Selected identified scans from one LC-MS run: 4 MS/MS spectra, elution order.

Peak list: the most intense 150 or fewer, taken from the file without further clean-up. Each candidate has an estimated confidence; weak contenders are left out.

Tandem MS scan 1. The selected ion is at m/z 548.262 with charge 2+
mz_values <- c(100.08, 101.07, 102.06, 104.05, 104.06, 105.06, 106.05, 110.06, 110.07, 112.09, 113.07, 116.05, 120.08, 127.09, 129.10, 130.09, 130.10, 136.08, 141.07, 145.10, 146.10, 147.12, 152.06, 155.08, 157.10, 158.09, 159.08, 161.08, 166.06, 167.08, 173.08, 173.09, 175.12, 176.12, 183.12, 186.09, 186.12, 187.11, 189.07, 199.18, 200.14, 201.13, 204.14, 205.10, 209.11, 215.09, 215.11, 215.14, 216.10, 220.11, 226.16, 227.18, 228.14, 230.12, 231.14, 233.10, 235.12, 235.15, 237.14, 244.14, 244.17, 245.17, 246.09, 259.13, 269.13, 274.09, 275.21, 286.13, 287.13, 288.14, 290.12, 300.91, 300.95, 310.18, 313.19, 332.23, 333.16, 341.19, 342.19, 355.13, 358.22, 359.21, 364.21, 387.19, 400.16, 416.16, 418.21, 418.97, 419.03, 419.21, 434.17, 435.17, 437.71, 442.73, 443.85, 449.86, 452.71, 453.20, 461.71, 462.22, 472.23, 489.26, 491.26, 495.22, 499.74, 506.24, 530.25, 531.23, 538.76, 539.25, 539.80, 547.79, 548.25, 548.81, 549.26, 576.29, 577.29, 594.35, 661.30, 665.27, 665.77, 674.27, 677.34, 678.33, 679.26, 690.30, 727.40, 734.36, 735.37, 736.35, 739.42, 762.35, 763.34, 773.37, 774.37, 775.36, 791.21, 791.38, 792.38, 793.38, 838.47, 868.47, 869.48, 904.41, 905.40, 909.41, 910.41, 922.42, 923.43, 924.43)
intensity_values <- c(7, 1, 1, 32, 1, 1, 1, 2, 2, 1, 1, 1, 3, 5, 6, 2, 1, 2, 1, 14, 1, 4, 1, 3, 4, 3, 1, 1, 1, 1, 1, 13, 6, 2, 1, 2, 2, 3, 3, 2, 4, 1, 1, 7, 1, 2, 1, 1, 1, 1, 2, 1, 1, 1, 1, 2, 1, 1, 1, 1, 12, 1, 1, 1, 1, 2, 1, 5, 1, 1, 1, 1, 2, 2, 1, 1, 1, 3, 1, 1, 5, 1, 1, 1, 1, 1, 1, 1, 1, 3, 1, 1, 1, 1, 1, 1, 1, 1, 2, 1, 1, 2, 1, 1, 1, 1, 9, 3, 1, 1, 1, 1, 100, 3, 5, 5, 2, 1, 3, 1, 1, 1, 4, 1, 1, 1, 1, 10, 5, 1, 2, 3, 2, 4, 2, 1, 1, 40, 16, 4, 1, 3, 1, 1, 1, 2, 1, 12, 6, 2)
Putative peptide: ATMGGTSMNPK isolated at M+1 (confidence 99%)
Chemical formula: C43H75N13O16S2; Matched intensity: 50%; Precursor neutral mass: 1094.509 Da (M+1 peak)
Annotated peaks: 104.05 = imm M, 105.06 = imm M iso1, 129.10 = y1-18, 130.09 = y1-17, 141.07 = internal GT-18, 145.10 = a2, 146.10 = a2 iso1, 147.12 = y1, 155.08 = b2-18, 159.08 = internal GT, 161.08 = internal MG-28, 173.09 = b2, 189.07 = internal MG, 205.10 = internal TM-28, 215.09 = internal TM-18, 216.10 = internal GGT, 226.16 = y2-18, 233.10 = internal TM, 244.17 = y2, 245.17 = y2 iso1, 246.09 = internal MN, 286.13 = b3-18, 290.12 = internal TMG, 341.19 = y3-17, 342.19 = y3-17 iso1, 358.22 = y3, 387.19 = y8-18^2+, 434.17 = internal TSMN, 452.71 = y9-18^2+, 453.20 = y9-17^2+, 461.71 = y9^2+, 462.22 = y9^2+ iso1, 472.23 = y4-17, 489.26 = y4, 538.76 = p-18^2+, 539.25 = p-17^2+, 576.29 = y5, 577.29 = y5 iso1, 677.34 = y6, 734.36 = y7, 735.37 = y7 iso1, 773.37 = y8-18, 774.37 = y8-18 iso1, 791.38 = y8, 792.38 = y8 iso1, 793.38 = y8 iso2, 904.41 = y9-18, 922.42 = y9, 923.43 = y9 iso1, 924.43 = y9 iso2

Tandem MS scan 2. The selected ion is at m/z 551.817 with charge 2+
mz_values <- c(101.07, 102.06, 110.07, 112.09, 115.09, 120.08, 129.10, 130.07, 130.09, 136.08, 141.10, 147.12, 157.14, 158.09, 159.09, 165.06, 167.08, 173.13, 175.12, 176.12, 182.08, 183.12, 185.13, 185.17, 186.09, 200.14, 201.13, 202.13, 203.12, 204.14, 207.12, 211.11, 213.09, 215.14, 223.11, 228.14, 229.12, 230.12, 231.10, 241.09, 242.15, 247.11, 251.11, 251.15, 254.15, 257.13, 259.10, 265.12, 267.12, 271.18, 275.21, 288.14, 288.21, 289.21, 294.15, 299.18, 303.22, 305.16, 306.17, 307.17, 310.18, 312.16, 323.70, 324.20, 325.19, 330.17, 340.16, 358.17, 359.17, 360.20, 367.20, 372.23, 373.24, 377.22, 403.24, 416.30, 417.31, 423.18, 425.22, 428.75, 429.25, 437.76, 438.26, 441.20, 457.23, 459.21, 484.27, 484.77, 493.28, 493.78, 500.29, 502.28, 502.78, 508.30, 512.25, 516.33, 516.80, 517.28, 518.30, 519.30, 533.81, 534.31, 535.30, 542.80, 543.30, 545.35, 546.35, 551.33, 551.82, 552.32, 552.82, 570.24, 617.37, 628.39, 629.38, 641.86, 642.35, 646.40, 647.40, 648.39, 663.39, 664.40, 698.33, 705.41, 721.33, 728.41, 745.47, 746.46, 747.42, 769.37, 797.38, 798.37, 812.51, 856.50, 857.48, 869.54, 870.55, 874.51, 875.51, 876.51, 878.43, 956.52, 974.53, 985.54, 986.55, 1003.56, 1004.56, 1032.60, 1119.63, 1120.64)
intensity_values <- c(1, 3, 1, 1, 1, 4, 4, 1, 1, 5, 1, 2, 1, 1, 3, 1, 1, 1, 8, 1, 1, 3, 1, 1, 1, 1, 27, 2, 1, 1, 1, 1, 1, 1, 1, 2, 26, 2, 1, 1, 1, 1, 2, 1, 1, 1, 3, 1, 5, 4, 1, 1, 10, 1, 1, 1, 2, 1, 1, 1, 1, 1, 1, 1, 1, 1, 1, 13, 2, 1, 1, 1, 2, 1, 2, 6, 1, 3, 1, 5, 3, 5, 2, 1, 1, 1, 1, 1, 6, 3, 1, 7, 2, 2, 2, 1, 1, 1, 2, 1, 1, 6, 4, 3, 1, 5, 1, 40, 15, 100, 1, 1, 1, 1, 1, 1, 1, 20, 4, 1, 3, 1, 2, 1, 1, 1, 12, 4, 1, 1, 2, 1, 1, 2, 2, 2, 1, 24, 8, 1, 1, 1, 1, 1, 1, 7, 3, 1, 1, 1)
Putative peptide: VEEVTELRK (confidence 99%)
Chemical formula: C47H83N13O17; Matched intensity: 47%; Precursor neutral mass: 1101.619 Da
Annotated peaks: 102.06 = imm E, 112.09 = imm R-17, 129.10 = y1-18, 130.09 = y1-17, 147.12 = y1, 201.13 = a2, 202.13 = a2 iso1, 211.11 = b2-18, 213.09 = internal TE-18, 229.12 = b2, 230.12 = b2 iso1, 231.10 = internal TE, 241.09 = internal EE-18, 259.10 = internal EE, 303.22 = y2, 323.70 = y5^2+, 324.20 = y5^2+ iso1, 330.17 = a3, 340.16 = b3-18, 358.17 = b3, 359.17 = b3 iso1, 373.24 = y6^2+, 416.30 = y3, 417.31 = y3 iso1, 428.75 = y7-18^2+, 429.25 = y7-17^2+, 437.76 = y7^2+, 438.26 = y7^2+ iso1, 457.23 = b4, 459.21 = internal EEVT, 493.28 = y8-18^2+, 493.78 = y8-18^2+ iso1, 502.28 = y8^2+, 502.78 = y8^2+ iso1, 545.35 = y4, 546.35 = y4 iso1, 551.82 = p^2+, 628.39 = y5-18, 646.40 = y5, 647.40 = y5 iso1, 745.47 = y6, 856.50 = y7-18, 857.48 = y7-17, 874.51 = y7, 875.51 = y7 iso1, 876.51 = y7 iso2, 956.52 = b8, 985.54 = y8-18, 986.55 = y8-18 iso1, 1003.56 = y8, 1004.56 = y8 iso1

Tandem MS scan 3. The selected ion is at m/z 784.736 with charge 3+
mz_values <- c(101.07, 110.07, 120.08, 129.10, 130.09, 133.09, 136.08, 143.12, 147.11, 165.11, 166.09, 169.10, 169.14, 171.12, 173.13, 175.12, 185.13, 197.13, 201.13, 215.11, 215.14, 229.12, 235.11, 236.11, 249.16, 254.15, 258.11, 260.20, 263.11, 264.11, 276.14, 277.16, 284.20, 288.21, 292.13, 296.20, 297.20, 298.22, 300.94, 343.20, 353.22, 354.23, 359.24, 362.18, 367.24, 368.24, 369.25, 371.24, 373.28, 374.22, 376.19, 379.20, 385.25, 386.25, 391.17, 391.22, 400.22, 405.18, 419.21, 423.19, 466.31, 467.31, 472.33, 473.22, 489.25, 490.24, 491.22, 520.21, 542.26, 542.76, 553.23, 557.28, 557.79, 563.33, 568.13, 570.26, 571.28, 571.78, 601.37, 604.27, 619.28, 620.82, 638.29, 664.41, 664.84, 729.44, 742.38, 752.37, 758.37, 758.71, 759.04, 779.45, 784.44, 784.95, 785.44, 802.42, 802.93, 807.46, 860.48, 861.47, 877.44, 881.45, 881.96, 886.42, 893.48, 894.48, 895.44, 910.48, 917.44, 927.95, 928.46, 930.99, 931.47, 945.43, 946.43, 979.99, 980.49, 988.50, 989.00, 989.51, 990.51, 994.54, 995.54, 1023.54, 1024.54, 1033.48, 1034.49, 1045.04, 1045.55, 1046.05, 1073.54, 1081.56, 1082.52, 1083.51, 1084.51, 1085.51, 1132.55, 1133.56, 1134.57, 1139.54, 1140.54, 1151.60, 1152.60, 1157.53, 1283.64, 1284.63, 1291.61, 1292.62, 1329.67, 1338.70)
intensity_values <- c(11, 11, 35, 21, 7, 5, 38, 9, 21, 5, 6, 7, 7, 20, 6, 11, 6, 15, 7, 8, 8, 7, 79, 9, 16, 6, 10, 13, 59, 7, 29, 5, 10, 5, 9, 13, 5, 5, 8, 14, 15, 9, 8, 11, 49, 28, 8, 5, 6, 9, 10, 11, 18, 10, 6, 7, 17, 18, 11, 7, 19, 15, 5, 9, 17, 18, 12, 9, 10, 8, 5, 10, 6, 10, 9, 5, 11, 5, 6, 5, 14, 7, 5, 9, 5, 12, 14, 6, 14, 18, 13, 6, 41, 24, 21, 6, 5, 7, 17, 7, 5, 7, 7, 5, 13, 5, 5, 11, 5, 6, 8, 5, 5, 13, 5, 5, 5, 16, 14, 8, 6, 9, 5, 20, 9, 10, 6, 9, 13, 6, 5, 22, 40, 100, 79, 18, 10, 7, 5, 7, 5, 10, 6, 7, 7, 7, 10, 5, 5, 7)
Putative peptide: DFIDVASHQGSISTNDYQIIK isolated at M+1 (confidence 99%)
Chemical formula: C103H159N27O36; Matched intensity: 30%; Precursor neutral mass: 2351.186 Da (M+1 peak)
Annotated peaks: 101.07 = imm Q, 110.07 = imm H, 120.08 = imm F, 129.10 = y1-18, 130.09 = y1-17, 136.08 = imm Y, 147.11 = y1, 235.11 = a2, 236.11 = a2 iso1, 260.20 = y2, 263.11 = b2, 264.11 = b2 iso1, 373.28 = y3, 376.19 = b3, 489.25 = y8-17^2+, 491.22 = b4, 570.26 = b11-18^2+, 664.41 = y5, 779.45 = y6, 802.42 = y14^2+, 802.93 = y14^2+ iso1, 881.45 = y16^2+, 881.96 = y16^2+ iso1, 893.48 = y7, 894.48 = y7 iso1, 930.99 = y17^2+, 979.99 = y18-17^2+, 980.49 = y18-17^2+ iso1, 988.50 = y18^2+, 989.00 = y18^2+ iso1, 989.51 = y18^2+ iso2, 994.54 = y8, 995.54 = y8 iso1, 1045.04 = y19^2+, 1045.55 = y19^2+ iso1, 1046.05 = y19^2+ iso2, 1081.56 = y9, 1139.54 = b11-18, 1140.54 = b11-18 iso1, 1157.53 = b11, 1338.70 = y12

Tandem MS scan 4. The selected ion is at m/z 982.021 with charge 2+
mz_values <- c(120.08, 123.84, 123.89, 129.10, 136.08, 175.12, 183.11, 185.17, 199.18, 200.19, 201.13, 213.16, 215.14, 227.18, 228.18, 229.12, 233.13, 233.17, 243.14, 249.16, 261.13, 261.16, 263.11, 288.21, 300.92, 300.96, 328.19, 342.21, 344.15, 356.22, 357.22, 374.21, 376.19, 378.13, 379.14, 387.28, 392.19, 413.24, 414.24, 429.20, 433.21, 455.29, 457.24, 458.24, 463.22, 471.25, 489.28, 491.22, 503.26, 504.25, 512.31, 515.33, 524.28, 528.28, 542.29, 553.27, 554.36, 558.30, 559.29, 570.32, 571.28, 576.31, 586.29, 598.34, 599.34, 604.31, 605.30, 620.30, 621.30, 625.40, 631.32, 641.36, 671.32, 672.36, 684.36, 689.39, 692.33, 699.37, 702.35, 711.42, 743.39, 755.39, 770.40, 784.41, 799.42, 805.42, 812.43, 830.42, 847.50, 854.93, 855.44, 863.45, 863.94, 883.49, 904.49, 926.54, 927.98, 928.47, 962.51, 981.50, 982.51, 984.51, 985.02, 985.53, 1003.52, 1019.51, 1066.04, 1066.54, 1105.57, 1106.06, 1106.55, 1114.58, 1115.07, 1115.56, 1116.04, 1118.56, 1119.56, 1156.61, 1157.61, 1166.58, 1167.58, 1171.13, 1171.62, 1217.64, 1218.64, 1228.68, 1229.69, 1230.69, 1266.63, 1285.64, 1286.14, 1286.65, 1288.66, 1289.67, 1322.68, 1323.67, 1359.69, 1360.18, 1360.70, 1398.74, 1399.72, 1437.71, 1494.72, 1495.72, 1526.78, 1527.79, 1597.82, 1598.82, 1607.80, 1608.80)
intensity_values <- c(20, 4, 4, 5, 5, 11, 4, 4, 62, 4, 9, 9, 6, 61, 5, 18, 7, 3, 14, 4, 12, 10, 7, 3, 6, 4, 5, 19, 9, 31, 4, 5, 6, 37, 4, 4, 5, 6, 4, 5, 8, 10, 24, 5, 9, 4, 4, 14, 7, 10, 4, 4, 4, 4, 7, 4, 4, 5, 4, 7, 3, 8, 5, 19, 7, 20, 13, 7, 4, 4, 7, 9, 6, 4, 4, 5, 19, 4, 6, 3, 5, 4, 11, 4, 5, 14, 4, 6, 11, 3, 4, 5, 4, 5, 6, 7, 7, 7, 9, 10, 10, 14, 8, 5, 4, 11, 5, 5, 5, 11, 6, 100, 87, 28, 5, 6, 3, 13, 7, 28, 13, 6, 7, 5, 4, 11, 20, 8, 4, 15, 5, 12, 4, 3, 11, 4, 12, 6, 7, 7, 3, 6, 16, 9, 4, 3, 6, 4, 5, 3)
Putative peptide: ILELGDGVFDVLSTAGDNK (confidence 99%)
Chemical formula: C86H139N21O31; Matched intensity: 28%; Precursor neutral mass: 1962.027 Da
Annotated peaks: 120.08 = imm F, 129.10 = y1-18, 199.18 = a2, 200.19 = a2 iso1, 227.18 = b2, 228.18 = b2 iso1, 261.16 = y2, 328.19 = internal DVL, 356.22 = b3, 357.22 = b3 iso1, 376.19 = y3, 413.24 = internal LELG, 433.21 = y4, 504.25 = y5, 605.30 = y6, 641.36 = b6, 692.33 = y7, 805.42 = y8, 904.49 = y9, 1019.51 = y10, 1166.58 = y11, 1167.58 = y11 iso1, 1322.68 = y13, 1323.67 = y13 iso1, 1437.71 = y14, 1494.72 = y15, 1495.72 = y15 iso1, 1607.80 = y16, 1608.80 = y16 iso1

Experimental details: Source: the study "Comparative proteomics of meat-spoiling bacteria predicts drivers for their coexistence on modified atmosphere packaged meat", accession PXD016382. Digestion was done with trypsin. MS2 spectra: HCD, acquired on Q Exactive HF-X.